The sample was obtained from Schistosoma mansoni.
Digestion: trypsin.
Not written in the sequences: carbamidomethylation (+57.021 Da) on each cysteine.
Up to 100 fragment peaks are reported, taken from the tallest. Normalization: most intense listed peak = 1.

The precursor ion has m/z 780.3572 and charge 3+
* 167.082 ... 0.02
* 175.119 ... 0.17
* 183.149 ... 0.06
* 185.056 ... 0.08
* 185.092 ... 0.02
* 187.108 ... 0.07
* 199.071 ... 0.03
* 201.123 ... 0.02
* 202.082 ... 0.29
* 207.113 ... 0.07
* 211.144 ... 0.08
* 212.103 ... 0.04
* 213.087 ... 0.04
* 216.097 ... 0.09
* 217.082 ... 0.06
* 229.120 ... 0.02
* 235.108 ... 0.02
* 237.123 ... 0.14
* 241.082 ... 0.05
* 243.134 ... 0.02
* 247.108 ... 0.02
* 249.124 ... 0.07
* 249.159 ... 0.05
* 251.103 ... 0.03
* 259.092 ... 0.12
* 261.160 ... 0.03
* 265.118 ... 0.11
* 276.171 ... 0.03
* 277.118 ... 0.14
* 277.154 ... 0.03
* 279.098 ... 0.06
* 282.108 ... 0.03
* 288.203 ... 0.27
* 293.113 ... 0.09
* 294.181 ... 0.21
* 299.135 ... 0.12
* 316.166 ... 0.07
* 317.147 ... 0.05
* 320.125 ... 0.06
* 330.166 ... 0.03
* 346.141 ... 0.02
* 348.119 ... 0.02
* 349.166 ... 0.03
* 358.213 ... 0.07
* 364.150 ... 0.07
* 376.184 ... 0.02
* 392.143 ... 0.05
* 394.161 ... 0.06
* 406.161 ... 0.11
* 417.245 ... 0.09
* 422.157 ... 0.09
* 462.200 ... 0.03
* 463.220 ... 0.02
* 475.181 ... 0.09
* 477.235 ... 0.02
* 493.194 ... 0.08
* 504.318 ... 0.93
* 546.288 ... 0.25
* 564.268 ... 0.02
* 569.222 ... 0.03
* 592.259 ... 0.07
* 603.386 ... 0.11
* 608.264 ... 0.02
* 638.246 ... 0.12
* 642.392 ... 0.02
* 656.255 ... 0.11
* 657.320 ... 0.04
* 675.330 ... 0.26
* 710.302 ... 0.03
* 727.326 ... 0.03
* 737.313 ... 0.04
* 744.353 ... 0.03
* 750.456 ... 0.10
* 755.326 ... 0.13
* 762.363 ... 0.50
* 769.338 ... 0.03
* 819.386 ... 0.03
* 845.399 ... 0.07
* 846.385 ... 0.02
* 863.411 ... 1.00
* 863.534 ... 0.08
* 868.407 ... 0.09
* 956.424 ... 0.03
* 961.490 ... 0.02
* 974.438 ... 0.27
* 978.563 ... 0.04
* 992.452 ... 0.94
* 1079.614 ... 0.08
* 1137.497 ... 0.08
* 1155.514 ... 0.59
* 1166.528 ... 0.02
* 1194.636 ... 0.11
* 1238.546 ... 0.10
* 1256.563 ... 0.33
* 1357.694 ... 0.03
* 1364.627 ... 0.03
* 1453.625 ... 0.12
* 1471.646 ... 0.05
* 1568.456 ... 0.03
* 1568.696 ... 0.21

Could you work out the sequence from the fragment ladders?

The neutral mass is 2338.050 Da for the 3+ precursor at m/z 780.3572.

y ladder, read from the C-terminal end, beginning with water plus a proton (19.018):
y1 175.119: +156.101 = R
y2 288.203: +113.084 = L/I
y3 417.245: +129.042 = E
y4 546.288: +129.043 = E
y5 675.330: +129.042 = E
y6 762.363: +87.033 = S
y7 863.411: +101.048 = T
y8 992.452: +129.041 = E
y9 1155.514: +163.062 = Y
y10 1256.563: +101.049 = T
y12 1471.646: +215.083 = a mass that would fit N + T, or Q + S
End of the y ladder to MH+: 867.41 = an unassigned stretch

b ladder as read from the N-terminus, with a proton (1.007) as the base:
b2 187.108: +186.101 = a mass that would fit S + V
b4 463.220: +276.112 = a mass that would fit E + F
b5 592.259: +129.039 = E
b6 755.326: +163.067 = Y
b7 868.407: +113.081 = L/I

These singly charged ions give only part of the sequence: <186.101><276.112>EYL<215.083>TYETSEEELR. I and L are not distinguished.

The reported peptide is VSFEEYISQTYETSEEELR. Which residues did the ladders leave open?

- VS: calculated 186.100, observed 186.101
- FE: calculated 276.111, observed 276.112
- SQ: calculated 215.091, observed 215.083
Calculated mass 2338.049 Da; observed 2338.050 Da.

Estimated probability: 0.99
Annotated peaks:
175.119 → y1+
288.203 → y2+
417.245 → y3+
546.288 → y4+
675.330 → y5+
762.363 → y6+
863.411 → y7+
992.452 → y8+
1155.514 → y9+
1256.563 → y10+
1471.646 → y12+
187.108 → b2+
463.220 → b4+
592.259 → b5+
755.326 → b6+
868.407 → b7+
657.320 → y5-H2O+
744.353 → y6-H2O+
845.399 → y7-H2O+
846.385 → y7-NH3+
974.438 → y8-H2O+
1137.497 → y9-H2O+
1238.546 → y10-H2O+
727.326 → y12-H2O++
316.166 → b3-H2O+
737.313 → b6-H2O+
1166.528 → b10-H2O+
564.268 → a5+
199.071 → SE-H2O internal
201.123 → IS internal
207.113 → SF-CO internal
216.097 → SQ internal
217.082 → SE internal
235.108 → SF internal
237.123 → TY-CO internal
241.082 → EE-H2O internal
243.134 → EL internal
247.108 → TY-H2O internal
249.124 → FE-CO internal
249.159 → YI-CO internal
259.092 → EE internal
265.118 → TY internal
277.118 → FE internal
277.154 → YI internal
293.113 → EY internal
299.135 → SQT-H2O internal
317.147 → SQT internal
346.141 → SFE-H2O internal
364.150 → SFE internal
394.161 → TYE internal
406.161 → FEE internal
422.157 → EEY internal
493.194 → SFEE internal
569.222 → FEEY internal
Likely also present: SNYDTDLFVPLFK, charge 2, m/z 779.89; its peaks: b2+ 202.082, y2+ 294.181, y4+ 504.318, y5+ 603.386, y6+ 750.456, y7+ 863.534, y8+ 978.563, y9+ 1079.614, y10+ 1194.636